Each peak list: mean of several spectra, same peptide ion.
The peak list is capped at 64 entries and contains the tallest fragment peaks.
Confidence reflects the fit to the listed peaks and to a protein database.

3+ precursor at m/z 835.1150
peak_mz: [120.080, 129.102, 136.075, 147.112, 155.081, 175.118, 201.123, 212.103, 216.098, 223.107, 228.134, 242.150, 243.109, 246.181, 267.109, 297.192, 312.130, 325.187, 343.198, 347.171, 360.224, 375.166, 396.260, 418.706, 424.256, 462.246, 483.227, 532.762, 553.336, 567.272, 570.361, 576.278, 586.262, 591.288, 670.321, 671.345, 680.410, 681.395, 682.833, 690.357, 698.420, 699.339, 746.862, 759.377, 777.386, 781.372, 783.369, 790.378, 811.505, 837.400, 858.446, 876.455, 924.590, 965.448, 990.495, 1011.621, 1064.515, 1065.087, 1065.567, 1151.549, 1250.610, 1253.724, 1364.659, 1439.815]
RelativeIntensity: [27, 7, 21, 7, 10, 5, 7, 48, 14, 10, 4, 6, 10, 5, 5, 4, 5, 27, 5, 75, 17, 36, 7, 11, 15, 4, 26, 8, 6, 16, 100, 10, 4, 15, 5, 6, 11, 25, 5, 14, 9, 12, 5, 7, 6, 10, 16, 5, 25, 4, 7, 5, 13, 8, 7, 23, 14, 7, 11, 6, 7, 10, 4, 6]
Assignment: PGGYPGGIHEVSVNQSLLQPLNVK
Estimated confidence: firm
Formula: C112H179N31O34 | Calculated monoisotopic mass: 2502.3231 Da | Explained intensity: 83% | Cleavages seen: 19 of 23 | Source protein: Keratin, type II cytoskeletal 2 epidermal (KRT2, P35908) | Residues: 143-166 | Stretches of unproven order: P1-G2, P5-G7, P20-L21
Marked peaks: 129.102: y(1)-18, 136.075: Imm-Y, 147.112: y(1), 155.081: b(2), 201.123: SL internal, 212.103: b(3), 216.098: QS internal, 228.134: LN internal, 242.150: LQ internal, 243.109: NQ internal, 246.181: y(2), 267.109: HE internal, 325.187: PLN internal, 343.198: y(3)-17, 347.171: a(4), 360.224: y(3), 375.166: b(4), 418.706: b(9)^2, 424.256: PLNV internal, 462.246: PGGIH internal, 483.227: b(10)^2, 532.762: b(11)^2, 553.336: y(5)-17, 567.272: b(12)-18^2, 570.361: y(5), 576.278: b(12)^2, 586.262: b(7), 591.288: PGGIHE internal, 671.345: a(8), 681.395: y(6)-17, 682.833: b(14)^2, 698.420: y(6), 699.339: b(8), 746.862: b(15)^2, 781.372: b(16)-18^2, 790.378: b(16)^2, 811.505: y(7), 924.590: y(8), 965.448: b(10), 1011.621: y(9), 1064.515: b(11), 1065.087: y(20)^2, 1151.549: b(12), 1250.610: b(13), 1253.724: y(11), 1364.659: b(14), 1439.815: y(13)

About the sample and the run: The sample under study is from Homo sapiens. Fragmentation: HCD.